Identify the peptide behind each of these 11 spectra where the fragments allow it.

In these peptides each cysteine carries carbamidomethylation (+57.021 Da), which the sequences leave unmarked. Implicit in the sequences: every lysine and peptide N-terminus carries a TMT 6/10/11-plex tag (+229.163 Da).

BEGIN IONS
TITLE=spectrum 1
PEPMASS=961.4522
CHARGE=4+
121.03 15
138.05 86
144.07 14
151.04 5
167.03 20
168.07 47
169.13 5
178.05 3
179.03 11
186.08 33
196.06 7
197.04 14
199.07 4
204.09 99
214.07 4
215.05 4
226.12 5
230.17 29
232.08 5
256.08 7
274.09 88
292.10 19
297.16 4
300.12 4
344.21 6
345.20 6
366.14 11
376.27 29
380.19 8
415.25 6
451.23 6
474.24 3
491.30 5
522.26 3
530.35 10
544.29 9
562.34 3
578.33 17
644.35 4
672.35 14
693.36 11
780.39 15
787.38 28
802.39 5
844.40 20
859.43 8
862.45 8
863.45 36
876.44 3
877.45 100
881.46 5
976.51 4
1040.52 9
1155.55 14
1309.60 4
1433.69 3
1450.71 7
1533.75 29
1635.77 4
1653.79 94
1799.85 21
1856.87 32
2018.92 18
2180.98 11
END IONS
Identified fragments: -
Sequence: no confident match

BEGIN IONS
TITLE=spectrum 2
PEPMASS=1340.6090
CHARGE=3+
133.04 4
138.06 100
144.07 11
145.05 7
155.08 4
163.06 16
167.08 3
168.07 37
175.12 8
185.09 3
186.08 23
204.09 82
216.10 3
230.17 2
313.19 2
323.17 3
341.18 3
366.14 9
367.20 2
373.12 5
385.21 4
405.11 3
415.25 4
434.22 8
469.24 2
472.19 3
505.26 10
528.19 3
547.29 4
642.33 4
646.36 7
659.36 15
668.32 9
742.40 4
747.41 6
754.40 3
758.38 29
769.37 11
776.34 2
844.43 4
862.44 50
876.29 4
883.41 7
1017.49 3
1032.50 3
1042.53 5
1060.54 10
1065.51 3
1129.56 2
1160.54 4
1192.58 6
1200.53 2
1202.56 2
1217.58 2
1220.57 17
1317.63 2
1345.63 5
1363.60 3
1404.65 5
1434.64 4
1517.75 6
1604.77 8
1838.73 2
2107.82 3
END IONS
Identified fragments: 175.12 (y1 +R) | 758.38 (y6) | 415.25 (b2 +GQ) | 754.40 (b6) | 1032.50 (b8 +YD) | 1217.58 (b11 +GAG) | 1345.63 (b12 +Q) | 230.17 (intact tag)
Sequence: GQPGNAYDGAGQPSAAYLSM[+15.9949]SQGAVANANST[+79.9663]PPPYER [low]; alternatively GQPGNAYDGAGQPSAAYLSM[+15.9949]SQGAVANANS[+79.9663]TPPPYER [very low]
Too few site-determining ions to place the modification firmly.

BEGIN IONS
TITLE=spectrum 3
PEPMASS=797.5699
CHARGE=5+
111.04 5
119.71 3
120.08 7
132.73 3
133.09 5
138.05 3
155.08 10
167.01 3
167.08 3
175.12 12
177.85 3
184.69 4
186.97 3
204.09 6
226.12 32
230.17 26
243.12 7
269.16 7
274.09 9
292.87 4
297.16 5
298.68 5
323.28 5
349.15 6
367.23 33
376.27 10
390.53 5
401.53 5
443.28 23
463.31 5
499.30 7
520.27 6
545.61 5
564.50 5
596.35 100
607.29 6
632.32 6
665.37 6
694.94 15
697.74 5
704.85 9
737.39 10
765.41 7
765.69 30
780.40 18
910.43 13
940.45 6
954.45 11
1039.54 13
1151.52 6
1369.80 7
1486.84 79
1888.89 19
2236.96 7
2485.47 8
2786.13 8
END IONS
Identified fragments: 175.12 (y1 +R) | 499.30 (y4 +PQV) | 596.35 (y5 +P) | 298.68 (y5^2+) | 367.23 (b1 +H) | 1039.54 (b7) | 520.27 (b7^2+) | 632.32 (b9^2+ +HS) | 737.39 (b11^2+ +PL) | 910.43 (b14^2+ +CAD) | 607.29 (b14^3+) | 665.37 (y6-H3PO4) | 780.40 (y7-H3PO4) | 1888.89 (b15-H2O) | 226.12 (internal PGA) | 297.16 (internal PGAA) | 120.08 (immonium F) | 230.17 (intact tag)
Sequence: HPPLYSDHSPLCADSLGQEPGAASFQNDS[+79.9663]PPQVR [high]
PTMs: phosphorylation on S29; Organism: Homo sapiens

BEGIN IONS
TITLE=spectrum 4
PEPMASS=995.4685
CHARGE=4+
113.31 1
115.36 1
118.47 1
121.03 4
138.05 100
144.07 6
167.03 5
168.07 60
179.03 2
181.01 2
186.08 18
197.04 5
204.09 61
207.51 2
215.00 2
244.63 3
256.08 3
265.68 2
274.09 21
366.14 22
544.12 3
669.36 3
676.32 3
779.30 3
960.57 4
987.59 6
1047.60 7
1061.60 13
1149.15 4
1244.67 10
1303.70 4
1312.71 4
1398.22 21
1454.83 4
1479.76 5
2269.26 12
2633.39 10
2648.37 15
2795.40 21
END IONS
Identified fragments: -
Sequence: no confident match

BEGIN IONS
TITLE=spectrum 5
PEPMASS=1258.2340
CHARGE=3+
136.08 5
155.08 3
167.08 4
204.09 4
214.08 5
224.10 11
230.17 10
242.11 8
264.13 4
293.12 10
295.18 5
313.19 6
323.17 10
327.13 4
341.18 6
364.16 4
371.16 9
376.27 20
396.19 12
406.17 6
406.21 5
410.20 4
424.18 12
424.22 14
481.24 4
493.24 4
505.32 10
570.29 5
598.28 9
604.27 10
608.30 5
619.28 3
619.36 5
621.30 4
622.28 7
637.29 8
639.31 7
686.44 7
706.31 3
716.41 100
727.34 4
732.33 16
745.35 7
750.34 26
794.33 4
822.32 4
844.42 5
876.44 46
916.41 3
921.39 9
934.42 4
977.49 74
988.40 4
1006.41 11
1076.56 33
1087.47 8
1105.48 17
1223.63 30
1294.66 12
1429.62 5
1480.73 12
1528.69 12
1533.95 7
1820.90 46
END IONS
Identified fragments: -
Sequence: unknown

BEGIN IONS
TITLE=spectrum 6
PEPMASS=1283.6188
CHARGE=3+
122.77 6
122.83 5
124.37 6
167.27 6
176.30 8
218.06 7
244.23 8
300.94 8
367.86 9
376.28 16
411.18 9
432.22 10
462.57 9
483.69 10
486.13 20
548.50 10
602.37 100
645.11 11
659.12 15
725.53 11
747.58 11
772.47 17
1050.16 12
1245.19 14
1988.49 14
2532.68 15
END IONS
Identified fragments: -
Sequence: not identified

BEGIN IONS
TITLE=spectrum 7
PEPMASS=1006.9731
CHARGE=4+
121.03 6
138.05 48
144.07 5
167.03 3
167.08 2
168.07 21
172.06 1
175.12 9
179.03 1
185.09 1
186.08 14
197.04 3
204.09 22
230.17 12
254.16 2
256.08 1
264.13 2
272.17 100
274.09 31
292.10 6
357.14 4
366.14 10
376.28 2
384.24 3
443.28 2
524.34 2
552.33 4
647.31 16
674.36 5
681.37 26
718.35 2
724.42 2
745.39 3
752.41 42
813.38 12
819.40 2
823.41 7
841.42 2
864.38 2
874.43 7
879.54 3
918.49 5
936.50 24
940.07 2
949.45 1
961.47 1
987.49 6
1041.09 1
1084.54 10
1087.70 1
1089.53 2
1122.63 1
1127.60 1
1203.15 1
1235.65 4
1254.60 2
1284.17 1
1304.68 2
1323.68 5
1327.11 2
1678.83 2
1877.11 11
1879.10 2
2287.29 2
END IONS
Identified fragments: 175.12 (y1 +R) | 272.17 (y2 +P) | 674.36 (b4) | 745.39 (b5 +A) | 874.43 (b6 +E) | 961.47 (b7 +S) | 1089.53 (b8 +Q) | 254.16 (y2-H2O) | 823.41 (y8-H3PO4) | 936.50 (y9-H3PO4) | 230.17 (intact tag)
Sequence: VSEEAESQQQWDTSKGEQVSQNGLPAEQGS[+79.9663]PR [high]
PTMs: phosphorylation on S30; Organism: Homo sapiens

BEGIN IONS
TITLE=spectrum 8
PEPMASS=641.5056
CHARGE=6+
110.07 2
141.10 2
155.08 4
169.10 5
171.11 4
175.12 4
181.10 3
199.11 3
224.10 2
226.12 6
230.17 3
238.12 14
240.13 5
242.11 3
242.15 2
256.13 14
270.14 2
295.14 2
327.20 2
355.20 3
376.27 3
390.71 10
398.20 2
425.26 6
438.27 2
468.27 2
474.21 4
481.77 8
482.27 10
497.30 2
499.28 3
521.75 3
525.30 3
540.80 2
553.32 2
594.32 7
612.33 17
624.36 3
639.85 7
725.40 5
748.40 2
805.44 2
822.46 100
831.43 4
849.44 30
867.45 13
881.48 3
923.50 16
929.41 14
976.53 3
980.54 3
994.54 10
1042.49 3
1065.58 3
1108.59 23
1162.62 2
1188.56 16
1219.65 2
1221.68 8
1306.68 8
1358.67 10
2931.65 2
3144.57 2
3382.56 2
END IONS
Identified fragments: 175.12 (y1 +R) | 425.26 (y3 +HL) | 553.32 (y4 +Q) | 624.36 (y5 +A) | 725.40 (y6 +T) | 822.46 (y7 +P) | 923.50 (y8 +T) | 994.54 (y9 +A) | 1065.58 (y10 +A) | 1162.62 (y11 +P) | 1219.65 (y12 +G) | 1306.68 (y13 +S) | 438.27 (b2 +AH) | 525.30 (b3 +S) | 612.33 (b4 +S) | 355.20 (b5^2+ +P) | 390.71 (b6^2+ +A) | 867.45 (b7 +S) | 980.54 (b8 +L) | 1108.59 (b9 +Q) | 1221.68 (b10 +L) | 639.85 (b11^2+ +G) | 976.53 (y9-H2O) | 594.32 (b4-H2O) | 849.44 (b7-H2O) | 481.77 (b8-H2O^2+) | 497.30 (a3) | 141.10 (internal PA-CO) | 155.08 (internal PG) | 169.10 (internal PA) | 171.11 (internal LG) | 181.10 (internal TP-H2O) | 199.11 (internal TP) | 224.10 (internal SGP-H2O) | 226.12 (internal GPA) | 238.12 (internal SPA-H2O) | 240.13 (internal PAA) | 242.11 (internal SGP) | 242.15 (internal LQ) | 256.13 (internal SPA) | 270.14 (internal ATP) | 398.20 (internal PTAQ) | 110.07 (immonium H) | 230.17 (intact tag)
Sequence: AHSSPASLQLGAVS[+79.9663]PGTLTPTGVVSGPAATPTAQHLR [low]; alternatively AHSSPASLQLGAVSPGTLT[+79.9663]PTGVVSGPAATPTAQHLR [very low]; alternatively AHSSPASLQLGAVSPGTLTPT[+79.9663]GVVSGPAATPTAQHLR [very low]; alternatively AHSSPASLQLGAVSPGT[+79.9663]LTPTGVVSGPAATPTAQHLR [very low]
Too few site-determining ions to place the modification firmly.
Organism: Homo sapiens

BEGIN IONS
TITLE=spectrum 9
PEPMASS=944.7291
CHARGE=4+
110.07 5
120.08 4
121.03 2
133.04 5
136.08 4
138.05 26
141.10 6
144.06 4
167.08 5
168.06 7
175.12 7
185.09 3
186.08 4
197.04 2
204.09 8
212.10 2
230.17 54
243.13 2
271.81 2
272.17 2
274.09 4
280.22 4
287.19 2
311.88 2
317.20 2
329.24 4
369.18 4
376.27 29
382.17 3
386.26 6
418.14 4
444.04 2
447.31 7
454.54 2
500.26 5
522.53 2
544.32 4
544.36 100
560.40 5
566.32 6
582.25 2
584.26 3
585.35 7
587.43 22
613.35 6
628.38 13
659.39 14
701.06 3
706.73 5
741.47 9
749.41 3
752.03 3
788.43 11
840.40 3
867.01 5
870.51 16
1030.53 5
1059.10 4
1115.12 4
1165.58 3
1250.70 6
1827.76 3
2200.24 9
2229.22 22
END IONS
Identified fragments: 376.27 (y1 +K) | 447.31 (y2 +A) | 544.36 (y3 +P) | 659.39 (y4 +D) | 788.43 (y5 +E) | 587.43 (b1 +K) | 566.32 (b5^2+) | 867.01 (b8^2+ +FPK) | 706.73 (b12^3+) | 749.41 (b13^3+ +Q) | 167.08 (internal PS-H2O) | 185.09 (internal PS) | 243.13 (internal LE) | 120.08 (immonium F) | 133.04 (immonium C(cam)) | 230.17 (intact tag)
Sequence: KPWTCFPKPSNSQPTS[+79.9663]PS[+79.9663]LEDPAK [very low]; alternatively KPWTCFPKPSNS[+79.9663]QPTS[+79.9663]PSLEDPAK [very low]; alternatively KPWTCFPKPSNS[+79.9663]QPTSPS[+79.9663]LEDPAK [very low]; alternatively KPWTCFPKPSNSQPT[+79.9663]S[+79.9663]PSLEDPAK [very low]
Too few site-determining ions to place the modification firmly.

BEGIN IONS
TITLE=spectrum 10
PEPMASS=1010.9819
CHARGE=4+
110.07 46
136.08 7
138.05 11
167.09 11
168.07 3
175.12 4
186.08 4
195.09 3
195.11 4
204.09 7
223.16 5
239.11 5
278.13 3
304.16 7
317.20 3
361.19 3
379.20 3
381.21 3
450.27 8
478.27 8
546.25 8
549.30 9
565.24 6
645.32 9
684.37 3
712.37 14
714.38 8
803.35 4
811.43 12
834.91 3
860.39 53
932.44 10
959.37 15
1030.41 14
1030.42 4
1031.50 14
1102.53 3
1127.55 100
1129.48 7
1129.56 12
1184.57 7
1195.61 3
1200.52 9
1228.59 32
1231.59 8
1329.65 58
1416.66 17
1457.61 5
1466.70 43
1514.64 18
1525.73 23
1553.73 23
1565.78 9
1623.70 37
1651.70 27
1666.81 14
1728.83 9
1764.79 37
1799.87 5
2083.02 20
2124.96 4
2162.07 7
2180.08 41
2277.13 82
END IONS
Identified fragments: 175.12 (y1 +R) | 304.16 (y2 +E) | 860.39 (y7) | 1127.55 (y10 +PGL) | 1228.59 (y11 +T) | 1329.65 (y12 +T) | 1466.70 (y13 +H) | 1565.78 (y14 +V) | 1728.83 (y15 +Y) | 1799.87 (y16 +A) | 2083.02 (y19 +PSV) | 2180.08 (y20 +P) | 2277.13 (y21 +P) | 1195.61 (y22^2+ +L) | 317.20 (b1 +S) | 959.37 (b6) | 1030.41 (b7 +A) | 1129.48 (b8 +V) | 1200.52 (b9 +A) | 1457.61 (b11 +EQ) | 1514.64 (b12 +G) | 1651.70 (b13 +H) | 1764.79 (b14 +L) | 2162.07 (y20-H2O) | 546.25 (b3-H3PO4) | 645.32 (b4-H3PO4) | 932.44 (b7-H3PO4) | 1031.50 (b8-H3PO4) | 1102.53 (b9-H3PO4) | 1231.59 (b10-H3PO4) | 1416.66 (b12-H3PO4) | 1553.73 (b13-H3PO4) | 1666.81 (b14-H3PO4) | 2124.96 (b18-H2O) | 1525.73 (b27-H2O^2+) | 1623.70 (a13) | 167.09 (internal GH-CO) | 195.09 (internal GH) | 195.11 (internal PP) | 239.11 (internal HT) | 379.20 (internal PPPS) | 381.21 (internal PPSV) | 478.27 (internal PPPSV) | 549.30 (internal PPPSVA) | 110.07 (immonium H) | 136.08 (immonium Y)
Sequence: SCS[+79.9663]VTDAVAEQGHLPPPSVAYVHTTPGLPSGWEER [low]; alternatively S[+79.9663]CSVTDAVAEQGHLPPPSVAYVHTTPGLPSGWEER [very low]; alternatively SCSVT[+79.9663]DAVAEQGHLPPPSVAYVHTTPGLPSGWEER [very low]
Too few site-determining ions to place the modification firmly.

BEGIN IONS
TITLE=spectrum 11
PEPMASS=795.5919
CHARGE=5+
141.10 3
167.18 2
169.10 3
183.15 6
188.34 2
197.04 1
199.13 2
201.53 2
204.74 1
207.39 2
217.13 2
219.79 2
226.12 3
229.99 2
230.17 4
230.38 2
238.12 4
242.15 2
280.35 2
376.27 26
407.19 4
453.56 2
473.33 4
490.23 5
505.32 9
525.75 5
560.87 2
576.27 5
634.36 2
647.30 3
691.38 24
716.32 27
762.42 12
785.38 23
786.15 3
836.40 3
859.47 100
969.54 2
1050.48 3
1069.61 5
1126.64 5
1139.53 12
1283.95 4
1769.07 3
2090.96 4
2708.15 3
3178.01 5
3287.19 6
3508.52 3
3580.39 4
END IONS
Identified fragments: 376.27 (y1 +K) | 505.32 (y2 +E) | 634.36 (y3 +E) | 691.38 (y4 +G) | 762.42 (y5 +A) | 859.47 (y6 +P) | 1069.61 (y8 +PI) | 1126.64 (y9 +G) | 576.27 (b3 +CGE) | 647.30 (b4 +A) | 716.32 (b5-H3PO4) | 1139.53 (b10-H3PO4) | 141.10 (internal PA-CO) | 169.10 (internal PA) | 226.12 (internal PAG) | 242.15 (internal QL) | 230.17 (intact tag)
Sequence: CGEAS[+79.9663]PPSAACGSPASQLVATPSLELGPIPAGEEK [high]
PTMs: phosphorylation on S5; Organism: Homo sapiens

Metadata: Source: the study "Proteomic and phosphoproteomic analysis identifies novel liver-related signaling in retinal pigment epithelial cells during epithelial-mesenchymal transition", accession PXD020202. The sample was obtained from Homo sapiens. Proteolytic enzyme: trypsin. The peptides were measured on Q Exactive. These are deconvoluted peaks, so an ion of higher charge, the precursor included, can appear at its 1+ m/z.